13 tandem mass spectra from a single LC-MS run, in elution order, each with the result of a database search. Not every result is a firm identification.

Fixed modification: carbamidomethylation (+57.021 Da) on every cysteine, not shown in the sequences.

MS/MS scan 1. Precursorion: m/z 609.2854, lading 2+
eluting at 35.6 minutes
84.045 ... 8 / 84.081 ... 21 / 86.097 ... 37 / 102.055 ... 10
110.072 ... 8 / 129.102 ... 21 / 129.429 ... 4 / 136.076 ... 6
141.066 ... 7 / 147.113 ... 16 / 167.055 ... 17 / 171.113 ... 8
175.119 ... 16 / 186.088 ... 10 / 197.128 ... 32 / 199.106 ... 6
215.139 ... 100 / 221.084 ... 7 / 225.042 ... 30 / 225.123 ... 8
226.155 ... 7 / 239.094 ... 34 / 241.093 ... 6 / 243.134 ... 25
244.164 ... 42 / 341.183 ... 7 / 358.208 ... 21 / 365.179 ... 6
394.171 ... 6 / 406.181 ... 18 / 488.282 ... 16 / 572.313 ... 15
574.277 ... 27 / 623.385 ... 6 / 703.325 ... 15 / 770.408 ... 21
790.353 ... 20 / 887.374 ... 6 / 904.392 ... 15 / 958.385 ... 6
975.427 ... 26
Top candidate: ELANSESENPK
Match confidence: 0.99
Also possible: nothing close
Bond coverage: 8 of 10
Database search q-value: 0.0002
Residues the ladder does not order: E1-L2, S7-E8
Peak identities:
147.113	y1 +K
244.164	y2 +P
358.208	y3 +N
574.277	y5 +SE
703.325	y6 +E
790.353	y7 +S
904.392	y8 +N
975.427	y9 +A
243.134	b2 +EL
129.102	y1-18
226.155	y2-18
341.183	y3-17
887.374	y8-17
225.123	b2-18
102.055	a1
215.139	a2
186.088	int(AN)
84.045	Imm-E-18
84.081	Imm-K-17
86.097	Imm-L/I

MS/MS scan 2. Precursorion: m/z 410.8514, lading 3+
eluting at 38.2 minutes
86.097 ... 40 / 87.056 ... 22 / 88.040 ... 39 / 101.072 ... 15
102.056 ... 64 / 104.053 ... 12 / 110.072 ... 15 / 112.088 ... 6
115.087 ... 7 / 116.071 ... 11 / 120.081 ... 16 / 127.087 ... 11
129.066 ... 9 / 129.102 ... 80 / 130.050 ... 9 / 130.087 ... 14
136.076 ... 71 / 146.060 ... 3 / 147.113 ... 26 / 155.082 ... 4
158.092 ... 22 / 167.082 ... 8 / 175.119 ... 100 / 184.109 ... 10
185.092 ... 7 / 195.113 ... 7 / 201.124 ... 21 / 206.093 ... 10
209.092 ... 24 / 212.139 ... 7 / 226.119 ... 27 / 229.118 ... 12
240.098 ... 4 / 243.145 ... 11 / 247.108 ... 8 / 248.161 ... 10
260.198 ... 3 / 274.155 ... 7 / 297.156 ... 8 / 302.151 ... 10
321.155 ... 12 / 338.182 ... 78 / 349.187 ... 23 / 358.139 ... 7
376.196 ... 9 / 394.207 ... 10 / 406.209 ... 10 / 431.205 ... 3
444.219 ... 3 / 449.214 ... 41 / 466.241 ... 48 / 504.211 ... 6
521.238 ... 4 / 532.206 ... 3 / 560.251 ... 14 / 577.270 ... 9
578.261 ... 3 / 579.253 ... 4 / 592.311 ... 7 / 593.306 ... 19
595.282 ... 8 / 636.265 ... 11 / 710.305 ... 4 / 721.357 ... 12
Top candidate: NKYDDEQYR
Match confidence: 0.98
Also possible: nothing close
Bond coverage: 7 of 8
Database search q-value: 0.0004
Residues the ladder does not order: N1-K2
Peak identities:
175.119	y1 +R
338.182	y2 +Y
466.241	y3 +Q
595.282	y4 +E
710.305	y5 +D
243.145	b2 +NK
406.209	b3 +Y
521.238	b4 +D
636.265	b5 +D
158.092	y1-17
321.155	y2-17
449.214	y3-17
577.270	y4-18
578.261	y4-17
226.119	b2-17
504.211	b4-17
87.056	a1
88.040	Imm-D
101.072	Imm-Q
102.056	Imm-E
112.088	Imm-R-17
136.076	Imm-Y

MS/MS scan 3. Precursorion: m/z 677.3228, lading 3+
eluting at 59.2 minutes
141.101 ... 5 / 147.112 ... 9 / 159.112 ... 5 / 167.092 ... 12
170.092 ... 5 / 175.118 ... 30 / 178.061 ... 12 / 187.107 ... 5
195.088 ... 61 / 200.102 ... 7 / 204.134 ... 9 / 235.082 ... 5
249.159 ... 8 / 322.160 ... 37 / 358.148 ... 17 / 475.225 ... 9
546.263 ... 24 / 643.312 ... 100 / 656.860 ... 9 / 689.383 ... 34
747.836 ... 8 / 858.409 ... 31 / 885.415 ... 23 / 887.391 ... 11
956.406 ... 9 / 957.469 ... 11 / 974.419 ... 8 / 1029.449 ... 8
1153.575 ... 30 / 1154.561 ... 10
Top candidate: VSSPYHSESVVGGTPAANDR
Match confidence: 0.90
Also possible: nothing close
Bond coverage: 9 of 19
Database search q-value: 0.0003
Residues the ladder does not order: V1-S2, S3-E8, G12-T14, A17-D19
Peak identities:
175.118	y1 +R
475.225	y4 +AND
546.263	y5 +A
643.312	y6 +P
322.160	y6^2+
858.409	y9 +GGT
957.469	y10 +V
187.107	b2 +VS
887.391	b8
974.419	b9 +S
956.406	b9-18
159.112	a2

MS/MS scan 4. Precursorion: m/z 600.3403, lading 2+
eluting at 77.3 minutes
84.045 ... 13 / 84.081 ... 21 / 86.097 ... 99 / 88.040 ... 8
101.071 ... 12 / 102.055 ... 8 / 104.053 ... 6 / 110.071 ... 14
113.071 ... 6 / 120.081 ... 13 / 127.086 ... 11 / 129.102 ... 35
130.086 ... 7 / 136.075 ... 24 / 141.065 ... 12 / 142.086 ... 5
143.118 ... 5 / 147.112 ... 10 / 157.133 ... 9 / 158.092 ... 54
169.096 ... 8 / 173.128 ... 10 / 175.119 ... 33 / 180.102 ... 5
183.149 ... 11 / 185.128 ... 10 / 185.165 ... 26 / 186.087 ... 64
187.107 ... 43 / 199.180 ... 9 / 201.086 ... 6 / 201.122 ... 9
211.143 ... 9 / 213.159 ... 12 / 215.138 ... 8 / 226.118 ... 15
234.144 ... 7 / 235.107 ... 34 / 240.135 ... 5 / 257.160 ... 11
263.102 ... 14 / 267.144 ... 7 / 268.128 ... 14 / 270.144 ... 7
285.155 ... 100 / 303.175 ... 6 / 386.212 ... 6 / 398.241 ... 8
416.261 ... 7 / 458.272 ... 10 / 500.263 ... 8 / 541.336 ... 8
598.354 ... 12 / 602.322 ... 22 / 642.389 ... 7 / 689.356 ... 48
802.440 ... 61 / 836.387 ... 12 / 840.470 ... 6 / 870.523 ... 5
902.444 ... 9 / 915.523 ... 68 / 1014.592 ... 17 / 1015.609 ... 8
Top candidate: NAVILSGELQR
Match confidence: 0.99
Also possible: nothing close
Bond coverage: 8 of 10
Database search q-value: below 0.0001
Residues the ladder does not order: N1-A2, G7-E8
Peak identities:
175.119	y1 +R
303.175	y2 +Q
416.261	y3 +L
602.322	y5 +GE
689.356	y6 +S
802.440	y7 +L
915.523	y8 +I
1014.592	y9 +V
186.087	b2 +NA
285.155	b3 +V
398.241	b4 +I
598.354	b6 +LS
267.144	b3-18
268.128	b3-17
158.092	a2
257.160	a3
173.128	int(LS-28)
185.165	int(VI-28)
201.122	int(LS)
213.159	int(VI)
84.045	Imm-E-18
86.097	Imm-L/I
101.071	Imm-Q
102.055	Imm-E

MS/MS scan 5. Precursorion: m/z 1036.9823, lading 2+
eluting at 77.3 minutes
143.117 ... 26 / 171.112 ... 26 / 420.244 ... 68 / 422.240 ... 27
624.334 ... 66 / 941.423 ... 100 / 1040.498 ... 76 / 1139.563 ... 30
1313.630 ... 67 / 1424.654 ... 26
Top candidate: AVDSSTAQSSVVSDDGFSVSK
Match confidence: 0.90
Also possible: nothing close
Bond coverage: 7 of 20
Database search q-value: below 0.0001
Residues the ladder does not order: A1-V2, D3-Q8, S13-D15, G16-F17, S18-K21
Peak identities:
420.244	y4
624.334	y6 +GF
941.423	y9 +SDD
1040.498	y10 +V
1139.563	y11 +V
1313.630	y13 +SS
171.112	b2 +AV
1424.654	y14-17
143.117	a2

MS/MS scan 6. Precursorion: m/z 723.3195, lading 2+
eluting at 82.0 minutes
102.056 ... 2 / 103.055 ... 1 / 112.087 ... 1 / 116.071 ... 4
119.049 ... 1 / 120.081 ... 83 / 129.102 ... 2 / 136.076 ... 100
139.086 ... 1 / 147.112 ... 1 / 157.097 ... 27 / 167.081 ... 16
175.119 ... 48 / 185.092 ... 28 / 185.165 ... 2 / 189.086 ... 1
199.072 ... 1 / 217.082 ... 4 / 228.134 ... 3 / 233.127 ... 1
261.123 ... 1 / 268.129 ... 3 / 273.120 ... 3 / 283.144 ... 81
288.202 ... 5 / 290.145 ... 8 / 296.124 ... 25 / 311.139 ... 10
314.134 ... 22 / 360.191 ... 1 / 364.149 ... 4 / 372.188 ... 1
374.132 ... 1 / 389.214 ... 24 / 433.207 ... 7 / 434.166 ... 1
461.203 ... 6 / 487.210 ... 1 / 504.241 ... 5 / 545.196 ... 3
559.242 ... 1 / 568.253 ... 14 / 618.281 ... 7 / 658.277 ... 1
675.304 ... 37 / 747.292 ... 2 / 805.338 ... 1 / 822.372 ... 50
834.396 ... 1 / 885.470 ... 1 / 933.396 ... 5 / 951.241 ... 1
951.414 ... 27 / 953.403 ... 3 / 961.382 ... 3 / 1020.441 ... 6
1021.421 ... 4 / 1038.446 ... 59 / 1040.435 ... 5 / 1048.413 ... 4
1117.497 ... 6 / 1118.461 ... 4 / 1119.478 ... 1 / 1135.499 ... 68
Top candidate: FYPSEFGNDVDR
Match confidence: 0.99
Also possible: nothing close
Bond coverage: 10 of 11
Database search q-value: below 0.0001
Residues the ladder does not order: F1-Y2
Peak identities:
175.119	y1 +R
290.145	y2 +D
389.214	y3 +V
504.241	y4 +D
618.281	y5 +N
675.304	y6 +G
822.372	y7 +F
951.414	y8 +E
1038.446	y9 +S
1135.499	y10 +P
568.253	y10^2+
311.139	b2 +FY
273.120	y2-17
372.188	y3-17
487.210	y4-17
658.277	y6-17
805.338	y7-17
933.396	y8-18
1020.441	y9-18
1021.421	y9-17
1117.497	y10-18
283.144	a2
157.097	int(PS-28)
167.081	int(PS-18)
185.092	int(PS)
189.086	int(SE-28)
199.072	int(SE-18)
217.082	int(SE)
233.127	int(YP-28)
261.123	int(YP)
296.124	int(PSE-18)
314.134	int(PSE)
364.149	int(SEF)
434.166	int(FGND)
461.203	int(PSEF)
102.056	Imm-E
112.087	Imm-R-17
120.081	Imm-F
136.076	Imm-Y

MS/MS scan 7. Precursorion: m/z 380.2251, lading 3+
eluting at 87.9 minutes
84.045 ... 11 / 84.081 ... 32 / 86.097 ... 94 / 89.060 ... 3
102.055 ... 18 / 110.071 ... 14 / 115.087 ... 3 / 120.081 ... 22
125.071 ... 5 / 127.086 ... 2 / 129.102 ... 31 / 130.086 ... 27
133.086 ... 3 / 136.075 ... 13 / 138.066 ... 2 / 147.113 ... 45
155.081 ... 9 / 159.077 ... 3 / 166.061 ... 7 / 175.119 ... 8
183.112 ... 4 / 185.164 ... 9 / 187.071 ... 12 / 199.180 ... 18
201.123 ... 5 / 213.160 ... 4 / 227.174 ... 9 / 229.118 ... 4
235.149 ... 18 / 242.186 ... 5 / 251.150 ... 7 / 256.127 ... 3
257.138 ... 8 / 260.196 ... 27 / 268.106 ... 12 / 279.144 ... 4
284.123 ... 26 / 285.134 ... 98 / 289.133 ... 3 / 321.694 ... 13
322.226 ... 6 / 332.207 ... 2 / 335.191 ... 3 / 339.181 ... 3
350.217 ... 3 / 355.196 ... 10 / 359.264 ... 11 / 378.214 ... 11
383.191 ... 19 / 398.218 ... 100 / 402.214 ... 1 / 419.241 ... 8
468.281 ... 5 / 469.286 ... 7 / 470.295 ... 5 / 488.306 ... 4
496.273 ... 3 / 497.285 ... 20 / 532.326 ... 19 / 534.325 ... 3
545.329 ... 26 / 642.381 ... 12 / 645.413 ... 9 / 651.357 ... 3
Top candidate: FHLVPGEVLK
Match confidence: 0.99
Also possible: nothing close
Bond coverage: 8 of 9
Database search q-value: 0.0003
Residues the ladder does not order: F1-H2
Peak identities:
147.113	y1 +K
260.196	y2 +L
359.264	y3 +V
488.306	y4 +E
545.329	y5 +G
642.381	y6 +P
321.694	y6^2+
285.134	b2 +FH
398.218	b3 +L
497.285	b4 +V
651.357	b6 +PG
129.102	y1-18
130.086	y1-17
242.186	y2-18
470.295	y4-18
257.138	a2
127.086	int(PG-28)
155.081	int(PG)
159.077	int(GE-28)
185.164	int(LV-28)
187.071	int(GE)
201.123	int(EV-28)
213.160	int(LV)
229.118	int(EV)
251.150	int(HL)
284.123	int(PGE)
350.217	int(HLV)
383.191	int(VPGE)
496.273	int(PGEVL)
84.045	Imm-E-18
84.081	Imm-K-17
86.097	Imm-L/I
102.055	Imm-E
110.071	Imm-H
120.081	Imm-F

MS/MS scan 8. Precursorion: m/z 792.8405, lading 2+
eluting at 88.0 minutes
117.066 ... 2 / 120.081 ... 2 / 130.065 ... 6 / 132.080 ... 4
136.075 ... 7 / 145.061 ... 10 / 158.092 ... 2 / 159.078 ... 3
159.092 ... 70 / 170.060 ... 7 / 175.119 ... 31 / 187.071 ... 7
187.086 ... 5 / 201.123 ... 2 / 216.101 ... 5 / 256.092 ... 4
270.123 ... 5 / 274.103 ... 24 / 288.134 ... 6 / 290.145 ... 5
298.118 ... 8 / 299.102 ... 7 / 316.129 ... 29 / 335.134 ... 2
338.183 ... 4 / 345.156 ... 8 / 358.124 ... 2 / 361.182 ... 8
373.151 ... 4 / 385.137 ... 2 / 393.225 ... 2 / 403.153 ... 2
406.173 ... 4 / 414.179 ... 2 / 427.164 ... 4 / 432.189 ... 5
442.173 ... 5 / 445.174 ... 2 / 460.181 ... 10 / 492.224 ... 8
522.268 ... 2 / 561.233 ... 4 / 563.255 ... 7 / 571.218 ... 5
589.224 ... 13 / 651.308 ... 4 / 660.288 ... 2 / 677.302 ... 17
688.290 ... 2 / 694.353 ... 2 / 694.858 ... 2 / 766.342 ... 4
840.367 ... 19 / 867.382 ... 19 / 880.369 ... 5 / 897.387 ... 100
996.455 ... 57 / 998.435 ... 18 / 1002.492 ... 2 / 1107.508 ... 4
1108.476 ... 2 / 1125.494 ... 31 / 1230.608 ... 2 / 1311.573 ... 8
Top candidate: SGEWEVGYNAMADR
Match confidence: 0.99
Also possible: nothing close
Bond coverage: 12 of 13
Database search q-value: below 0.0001
Residues the ladder does not order: S1-G2
Peak identities:
175.119	y1 +R
290.145	y2 +D
361.182	y3 +A
492.224	y4 +M
563.255	y5 +A
677.302	y6 +N
840.367	y7 +Y
897.387	y8 +G
996.455	y9 +V
1125.494	y10 +E
1311.573	y11 +W
145.061	b2 +SG
274.103	b3 +E
460.181	b4 +W
589.224	b5 +E
688.290	b6 +V
158.092	y1-17
1108.476	y10-17
256.092	b3-18
442.173	b4-18
571.218	b5-18
117.066	a2
432.189	a4
561.233	a5
159.078	int(GE-28)
187.071	int(GE)
288.134	int(EW-28)
298.118	int(EW-18)
316.129	int(EW)
335.134	int(GYN)
373.151	int(GEW)
406.173	int(GYNA)
136.075	Imm-Y
159.092	Imm-W

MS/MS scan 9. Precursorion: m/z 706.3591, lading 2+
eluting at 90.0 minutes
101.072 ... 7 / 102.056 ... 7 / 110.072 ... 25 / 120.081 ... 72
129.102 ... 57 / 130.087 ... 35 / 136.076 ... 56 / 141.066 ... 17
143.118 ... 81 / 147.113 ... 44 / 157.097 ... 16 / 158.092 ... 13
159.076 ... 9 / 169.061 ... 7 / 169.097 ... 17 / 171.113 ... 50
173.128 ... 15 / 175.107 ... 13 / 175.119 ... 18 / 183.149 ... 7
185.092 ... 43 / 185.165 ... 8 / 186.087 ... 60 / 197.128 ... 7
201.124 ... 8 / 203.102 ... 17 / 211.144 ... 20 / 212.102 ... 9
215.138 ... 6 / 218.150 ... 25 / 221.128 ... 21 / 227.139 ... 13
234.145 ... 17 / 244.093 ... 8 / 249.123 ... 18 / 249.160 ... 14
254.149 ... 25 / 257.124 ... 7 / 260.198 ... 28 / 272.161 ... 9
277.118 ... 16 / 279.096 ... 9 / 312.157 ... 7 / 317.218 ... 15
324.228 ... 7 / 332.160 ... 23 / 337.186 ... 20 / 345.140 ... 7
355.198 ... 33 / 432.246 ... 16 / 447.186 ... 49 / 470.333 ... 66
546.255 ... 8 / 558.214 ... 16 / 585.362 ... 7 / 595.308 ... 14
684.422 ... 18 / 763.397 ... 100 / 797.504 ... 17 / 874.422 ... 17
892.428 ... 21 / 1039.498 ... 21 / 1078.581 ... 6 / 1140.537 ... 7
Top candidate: GLTTFEPAYDVAK
Match confidence: 0.99
Also possible: nothing close
Bond coverage: 9 of 12
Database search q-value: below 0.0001
Residues the ladder does not order: G1-L2, F5-E6, P7-A8
Peak identities:
147.113	y1 +K
218.150	y2 +A
317.218	y3 +V
432.246	y4 +D
595.308	y5 +Y
763.397	y7 +PA
1039.498	y9 +FE
171.113	b2 +GL
272.161	b3 +T
129.102	y1-18
130.087	y1-17
201.124	y2-17
874.422	y8-18
254.149	b3-18
355.198	b4-18
143.118	a2
169.097	int(PA)
175.107	int(TT-28)
185.092	int(TT-18)
197.128	int(LT-18)
203.102	int(TT)
215.138	int(LT)
221.128	int(TF-28)
249.123	int(TF)
277.118	int(FE)
279.096	int(YD)
332.160	int(PAY)
447.186	int(PAYD)
546.255	int(PAYDV)
102.056	Imm-E
120.081	Imm-F
136.076	Imm-Y

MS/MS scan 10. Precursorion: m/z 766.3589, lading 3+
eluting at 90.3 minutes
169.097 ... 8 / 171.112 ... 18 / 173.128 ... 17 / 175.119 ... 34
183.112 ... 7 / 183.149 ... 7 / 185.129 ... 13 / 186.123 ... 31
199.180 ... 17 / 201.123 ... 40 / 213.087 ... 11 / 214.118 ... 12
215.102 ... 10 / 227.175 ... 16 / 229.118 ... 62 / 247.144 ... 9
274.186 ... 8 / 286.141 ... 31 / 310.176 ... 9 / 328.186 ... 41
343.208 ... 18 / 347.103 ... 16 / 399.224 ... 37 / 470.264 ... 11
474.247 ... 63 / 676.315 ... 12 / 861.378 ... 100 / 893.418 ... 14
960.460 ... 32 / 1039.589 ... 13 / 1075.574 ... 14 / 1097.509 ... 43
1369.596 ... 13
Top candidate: IDVALACDADGVHVGQSDMPAR
Match confidence: 0.90
Also possible: nothing close
Bond coverage: 10 of 21
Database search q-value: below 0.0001
Residues the ladder does not order: I1-D2, L5-V12, G15-Q16, S17-D18, P20-A21
Peak identities:
175.119	y1 +R
343.208	y3 +PA
474.247	y4 +M
676.315	y6 +SD
861.378	y8 +GQ
960.460	y9 +V
1097.509	y10 +H
229.118	b2 +ID
328.186	b3 +V
399.224	b4 +A
286.141	y5-18^2+
310.176	b3-18
201.123	a2
169.097	int(PA)
171.112	int(VA)
185.129	int(AL)
215.102	int(DV)
347.103	int(ACD)

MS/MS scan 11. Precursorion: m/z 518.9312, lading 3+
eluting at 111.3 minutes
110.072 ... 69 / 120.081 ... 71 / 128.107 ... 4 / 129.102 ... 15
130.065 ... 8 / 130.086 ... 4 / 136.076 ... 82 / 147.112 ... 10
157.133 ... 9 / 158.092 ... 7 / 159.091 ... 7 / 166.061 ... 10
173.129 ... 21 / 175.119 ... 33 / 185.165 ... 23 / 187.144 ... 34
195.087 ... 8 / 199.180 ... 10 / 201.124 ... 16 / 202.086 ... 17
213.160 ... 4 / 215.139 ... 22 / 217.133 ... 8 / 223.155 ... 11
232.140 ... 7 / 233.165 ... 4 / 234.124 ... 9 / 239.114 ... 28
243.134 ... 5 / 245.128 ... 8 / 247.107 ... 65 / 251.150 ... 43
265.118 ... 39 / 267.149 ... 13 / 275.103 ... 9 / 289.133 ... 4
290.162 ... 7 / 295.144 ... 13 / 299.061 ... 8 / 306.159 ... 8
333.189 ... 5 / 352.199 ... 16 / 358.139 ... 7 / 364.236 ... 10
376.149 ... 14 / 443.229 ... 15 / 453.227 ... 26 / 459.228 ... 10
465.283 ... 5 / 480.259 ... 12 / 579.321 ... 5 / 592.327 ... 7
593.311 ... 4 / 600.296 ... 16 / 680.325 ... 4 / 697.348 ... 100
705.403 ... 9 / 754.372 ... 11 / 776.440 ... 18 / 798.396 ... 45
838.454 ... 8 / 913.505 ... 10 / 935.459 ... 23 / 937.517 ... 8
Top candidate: EYTLLHTPFFMR
Match confidence: 0.99
Also possible: nothing close
Bond coverage: 7 of 11
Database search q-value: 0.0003
Residues the ladder does not order: E1-L5
Peak identities:
175.119	y1 +R
306.159	y2 +M
453.227	y3 +F
600.296	y4 +F
697.348	y5 +P
798.396	y6 +T
935.459	y7 +H
158.092	y1-17
289.133	y2-17
680.325	y5-17
459.228	y7-18^2+
275.103	b2-18
376.149	b3-18
265.118	a2
187.144	int(TL-28)
215.139	int(TL)
217.133	int(PF-28)
223.155	int(LH-28)
239.114	int(HT)
245.128	int(PF)
251.150	int(LH)
267.149	int(FF-28)
295.144	int(FF)
352.199	int(LHT)
364.236	int(LLH)
465.283	int(TLLH)
110.072	Imm-H
120.081	Imm-F
136.076	Imm-Y

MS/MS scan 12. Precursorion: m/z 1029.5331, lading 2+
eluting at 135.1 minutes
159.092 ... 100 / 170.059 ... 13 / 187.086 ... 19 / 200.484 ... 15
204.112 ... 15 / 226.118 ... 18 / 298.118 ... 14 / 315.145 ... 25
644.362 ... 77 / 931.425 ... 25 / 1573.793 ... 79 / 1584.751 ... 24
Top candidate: GLWQPFTALLGDDPSVDVK
Match confidence: 0.60
Also possible: nothing close
Peak identities:
644.362	y6
931.425	y9 +GDD
1573.793	y15
226.118	int(QP)
315.145	int(WQ)
159.092	Imm-W

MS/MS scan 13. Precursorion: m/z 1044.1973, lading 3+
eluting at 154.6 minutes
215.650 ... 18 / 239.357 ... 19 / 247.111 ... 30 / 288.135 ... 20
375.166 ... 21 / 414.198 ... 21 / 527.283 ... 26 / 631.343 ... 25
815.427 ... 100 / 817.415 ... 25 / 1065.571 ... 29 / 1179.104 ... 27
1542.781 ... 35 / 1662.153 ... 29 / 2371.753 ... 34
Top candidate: VM(+15.99)QTWLPASSALLEMMIFHLPSPSTAQK
Match confidence: 0.55
Also possible: nothing close
Peak identities:
631.343	y6
815.427	y8 +PS
1065.571	y10 +HL
247.111	b2 +VM(+15.99)
375.166	b3 +Q
288.135	int(TW)
414.198	int(PASSA)
527.283	int(PASSAL)

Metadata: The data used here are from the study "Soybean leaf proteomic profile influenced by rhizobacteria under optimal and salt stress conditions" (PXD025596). Species: Glycine max. The peptides result from digestion with trypsin. The instrument used was Q Exactive HF.